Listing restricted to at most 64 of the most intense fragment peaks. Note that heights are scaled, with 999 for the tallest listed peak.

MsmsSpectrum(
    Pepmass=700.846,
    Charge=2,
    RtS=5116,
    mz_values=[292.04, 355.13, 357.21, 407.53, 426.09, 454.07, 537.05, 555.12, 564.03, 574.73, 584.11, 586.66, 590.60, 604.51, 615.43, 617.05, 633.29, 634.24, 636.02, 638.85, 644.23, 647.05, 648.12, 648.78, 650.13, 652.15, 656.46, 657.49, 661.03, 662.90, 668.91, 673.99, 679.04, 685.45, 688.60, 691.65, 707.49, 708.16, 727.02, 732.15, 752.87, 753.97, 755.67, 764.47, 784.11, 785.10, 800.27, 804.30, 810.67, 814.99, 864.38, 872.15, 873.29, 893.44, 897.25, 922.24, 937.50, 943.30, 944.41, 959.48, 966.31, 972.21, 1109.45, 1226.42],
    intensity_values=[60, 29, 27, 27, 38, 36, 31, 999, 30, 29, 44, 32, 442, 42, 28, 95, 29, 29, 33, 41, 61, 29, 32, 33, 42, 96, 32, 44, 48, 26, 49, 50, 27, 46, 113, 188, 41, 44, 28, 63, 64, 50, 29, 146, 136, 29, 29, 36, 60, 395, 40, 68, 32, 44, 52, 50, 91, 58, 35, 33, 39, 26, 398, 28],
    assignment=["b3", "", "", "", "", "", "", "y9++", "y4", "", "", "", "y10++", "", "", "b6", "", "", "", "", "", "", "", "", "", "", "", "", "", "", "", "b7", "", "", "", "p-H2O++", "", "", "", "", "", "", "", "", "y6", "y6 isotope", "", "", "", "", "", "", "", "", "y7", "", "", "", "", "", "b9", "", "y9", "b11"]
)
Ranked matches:
#1 GYAPDLGYEFLR [very high, 99%]
Modified residues: none | Calculated monoisotopic mass: 1399.6772 Da | Backbone bonds with an ion: 8 of 11 | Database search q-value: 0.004 | Precursor neutral mass: 1399.677 Da | Cleavage: one end was not made by the enzyme

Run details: Protein digestion was performed with trypsin. Acquisition: CID on Orbitrap Fusion Lumos. Fragment masses are of low resolution, good to about 0.5 m/z.